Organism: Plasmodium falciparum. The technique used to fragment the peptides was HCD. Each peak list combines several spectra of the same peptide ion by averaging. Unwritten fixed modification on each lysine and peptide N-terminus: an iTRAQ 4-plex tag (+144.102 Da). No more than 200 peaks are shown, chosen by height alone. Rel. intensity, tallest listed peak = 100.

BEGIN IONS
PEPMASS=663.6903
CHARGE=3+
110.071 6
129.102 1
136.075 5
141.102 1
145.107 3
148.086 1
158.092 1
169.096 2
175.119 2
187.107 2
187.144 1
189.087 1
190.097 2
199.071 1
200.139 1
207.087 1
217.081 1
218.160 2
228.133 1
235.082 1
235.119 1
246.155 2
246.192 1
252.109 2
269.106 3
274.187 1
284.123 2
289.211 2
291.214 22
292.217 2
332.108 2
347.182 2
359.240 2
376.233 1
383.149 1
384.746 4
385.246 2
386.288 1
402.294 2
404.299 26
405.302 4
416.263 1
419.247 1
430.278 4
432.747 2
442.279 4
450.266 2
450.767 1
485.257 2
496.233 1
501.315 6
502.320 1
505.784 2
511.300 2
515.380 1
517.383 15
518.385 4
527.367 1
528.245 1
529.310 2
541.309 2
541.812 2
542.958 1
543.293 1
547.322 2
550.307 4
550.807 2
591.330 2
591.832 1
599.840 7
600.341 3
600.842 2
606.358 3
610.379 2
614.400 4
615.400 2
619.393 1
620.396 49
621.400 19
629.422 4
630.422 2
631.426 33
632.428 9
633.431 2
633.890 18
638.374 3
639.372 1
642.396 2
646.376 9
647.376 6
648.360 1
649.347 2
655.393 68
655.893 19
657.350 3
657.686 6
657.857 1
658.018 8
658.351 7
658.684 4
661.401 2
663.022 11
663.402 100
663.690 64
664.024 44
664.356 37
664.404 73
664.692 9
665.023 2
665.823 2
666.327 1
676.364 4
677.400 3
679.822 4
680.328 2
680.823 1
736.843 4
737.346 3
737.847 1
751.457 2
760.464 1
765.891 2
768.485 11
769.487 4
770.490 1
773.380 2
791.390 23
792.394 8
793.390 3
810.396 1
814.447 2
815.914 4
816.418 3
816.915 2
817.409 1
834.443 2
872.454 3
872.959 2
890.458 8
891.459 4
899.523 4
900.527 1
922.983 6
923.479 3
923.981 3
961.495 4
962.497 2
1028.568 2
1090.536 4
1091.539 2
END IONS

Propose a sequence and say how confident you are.
- TITSEDVAEMHNILK (99%)

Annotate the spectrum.
imm(H)	110.07
whole tag	145.11
int TS	189.09
int SE-18	199.07
int NI-28	200.14
int SE	217.08
a1	218.16
int NI	228.13
b1	246.16
int HN	252.11
int MH	269.11
y1-17	274.19
y1	291.21
y1+i	292.22
int SED	332.11
b2	359.24
y5-17^2	376.23
int MHN	383.15
y5^2	384.75
y5^2+i	385.25
y2-18	386.29
y2	404.30
y2+i	405.30
b3-18	442.28
y6^2	450.27
y6^2+i	450.77
int MHNI	496.23
y7-18^2	505.78
y3	517.38
y3+i	518.39
b4-18	529.31
b4	547.32
y8^2	550.31
y8^2+i	550.81
y9-17^2	591.33
y9-17^2+i	591.83
y9^2	599.84
y9^2+i	600.34
y9^2+2i	600.84
y4-17	614.40
y4-17+i	615.40
y4	631.43
y4+i	632.43
y4+2i	633.43
a5	648.36
y10^2	657.35
precursor-18^3	657.69
y10^2+i	657.86
precursor-17^3	658.02
precursor-17^3+i	658.35
precursor-17^3+2i	658.68
precursor^3	663.69
precursor^3+i	664.02
precursor^3+2i	664.36
precursor^3+3i	664.69
b5	676.36
b11^2	679.82
b11^2+i	680.33
b11^2+2i	680.82
b12^2	736.84
b12^2+i	737.35
b12^2+2i	737.85
y5-17	751.46
y5	768.49
y5+i	769.49
y5+2i	770.49
b6-18	773.38
b6	791.39
b6+i	792.39
b6+2i	793.39
y13^2	815.91
y13^2+i	816.42
y13^2+2i	816.92
y13^2+3i	817.41
y14^2	872.45
y14^2+i	872.96
b7	890.46
b7+i	891.46
y6	899.52
y6+i	900.53
b8	961.50
b8+i	962.50
y7	1028.57
b9	1090.54
b9+i	1091.54

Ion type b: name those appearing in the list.
b1, b2, b4, b5, b6, b7, b8, b9, b11 and b12.